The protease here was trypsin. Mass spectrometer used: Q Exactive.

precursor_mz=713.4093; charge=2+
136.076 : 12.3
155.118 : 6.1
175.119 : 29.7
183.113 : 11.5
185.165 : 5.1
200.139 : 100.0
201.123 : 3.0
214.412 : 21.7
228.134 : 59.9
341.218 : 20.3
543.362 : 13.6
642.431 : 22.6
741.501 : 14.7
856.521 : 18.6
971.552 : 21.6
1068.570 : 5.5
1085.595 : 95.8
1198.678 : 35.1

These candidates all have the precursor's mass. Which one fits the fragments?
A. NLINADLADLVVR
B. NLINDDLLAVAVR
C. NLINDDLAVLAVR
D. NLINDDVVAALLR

D

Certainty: 99%
Fragment matches:
a2: 200.139
y10: 1085.595
b2: 228.134
y11: 1198.678
y1: 175.119
y6: 642.431
y9: 971.552
b3: 341.218
y8: 856.521
y7: 741.501
y5: 543.362
y10-NH3: 1068.570